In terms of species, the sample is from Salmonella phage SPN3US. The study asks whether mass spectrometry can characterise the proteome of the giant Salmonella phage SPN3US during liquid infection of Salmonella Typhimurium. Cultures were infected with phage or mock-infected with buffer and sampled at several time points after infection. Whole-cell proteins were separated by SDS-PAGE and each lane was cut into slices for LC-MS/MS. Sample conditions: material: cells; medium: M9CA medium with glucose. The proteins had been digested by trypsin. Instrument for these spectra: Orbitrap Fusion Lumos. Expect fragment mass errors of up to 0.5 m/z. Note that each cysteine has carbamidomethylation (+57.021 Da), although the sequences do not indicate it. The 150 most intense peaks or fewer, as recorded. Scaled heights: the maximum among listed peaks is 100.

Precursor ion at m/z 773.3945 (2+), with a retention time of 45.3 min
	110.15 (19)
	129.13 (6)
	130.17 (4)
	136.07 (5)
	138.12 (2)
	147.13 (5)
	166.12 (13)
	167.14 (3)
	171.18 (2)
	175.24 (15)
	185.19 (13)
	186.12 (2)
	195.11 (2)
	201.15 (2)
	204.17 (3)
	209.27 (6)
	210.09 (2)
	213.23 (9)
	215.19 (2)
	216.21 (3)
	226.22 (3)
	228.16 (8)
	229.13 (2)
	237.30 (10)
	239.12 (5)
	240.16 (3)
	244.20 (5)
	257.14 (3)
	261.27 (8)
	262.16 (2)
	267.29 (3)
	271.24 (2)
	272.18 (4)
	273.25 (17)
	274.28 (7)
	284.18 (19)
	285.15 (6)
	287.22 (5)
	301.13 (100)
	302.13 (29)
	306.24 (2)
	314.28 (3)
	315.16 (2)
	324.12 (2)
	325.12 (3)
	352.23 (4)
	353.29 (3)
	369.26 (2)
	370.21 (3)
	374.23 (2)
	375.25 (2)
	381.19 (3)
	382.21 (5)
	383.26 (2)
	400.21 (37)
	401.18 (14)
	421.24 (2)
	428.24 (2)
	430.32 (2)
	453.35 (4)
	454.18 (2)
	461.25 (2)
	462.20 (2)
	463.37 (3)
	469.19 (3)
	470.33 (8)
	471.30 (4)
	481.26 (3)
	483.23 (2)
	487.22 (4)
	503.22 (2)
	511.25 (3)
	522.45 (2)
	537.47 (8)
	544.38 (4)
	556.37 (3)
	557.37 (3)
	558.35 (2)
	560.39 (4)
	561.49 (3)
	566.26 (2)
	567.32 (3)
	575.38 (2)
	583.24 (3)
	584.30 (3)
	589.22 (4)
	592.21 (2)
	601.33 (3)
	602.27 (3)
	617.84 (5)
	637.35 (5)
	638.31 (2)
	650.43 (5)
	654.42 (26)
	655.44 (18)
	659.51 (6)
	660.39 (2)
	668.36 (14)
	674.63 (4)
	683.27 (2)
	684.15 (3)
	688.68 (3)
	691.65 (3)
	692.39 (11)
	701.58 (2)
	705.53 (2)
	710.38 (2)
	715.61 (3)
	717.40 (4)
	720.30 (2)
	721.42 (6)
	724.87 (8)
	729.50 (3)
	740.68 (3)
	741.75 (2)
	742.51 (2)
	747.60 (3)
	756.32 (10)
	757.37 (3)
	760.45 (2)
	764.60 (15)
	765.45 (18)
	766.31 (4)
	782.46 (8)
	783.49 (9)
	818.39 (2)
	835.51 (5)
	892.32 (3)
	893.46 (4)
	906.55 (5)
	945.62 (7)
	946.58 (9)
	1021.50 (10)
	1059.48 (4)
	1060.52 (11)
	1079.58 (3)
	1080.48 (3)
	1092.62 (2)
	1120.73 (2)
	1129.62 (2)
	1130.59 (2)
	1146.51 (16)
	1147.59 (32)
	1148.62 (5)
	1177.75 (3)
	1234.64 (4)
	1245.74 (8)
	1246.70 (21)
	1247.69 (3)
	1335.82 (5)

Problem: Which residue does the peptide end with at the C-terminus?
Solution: Arginine, written R.

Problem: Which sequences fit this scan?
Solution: YHVSNYQPSPVVR
Reliability: near certain, 99%
Alternatives: none in contention

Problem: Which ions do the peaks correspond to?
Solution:
110.15  H immonium
175.24  y1
273.25  a2
301.13  b2
382.21  b3-H2O
400.21  b3
401.18  b3 isotope
469.19  b4-H2O
470.33  y4
487.22  b4
583.24  b5-H2O
584.30  b5-NH3
601.33  b5
654.42  y6
782.46  y7
892.32  b7
945.62  y8
1129.62  y10-NH3
1146.51  y10
1245.74  y11

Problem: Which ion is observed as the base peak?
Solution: m/z 301.13, ion b2, the first 2 residues (YH), charge 1+.

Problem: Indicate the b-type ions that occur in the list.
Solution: b2, b3, b4, b5 and b7.

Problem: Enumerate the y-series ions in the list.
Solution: y1, y4, y6, y7, y8, y10 and y11.

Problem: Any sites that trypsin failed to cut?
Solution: No, none.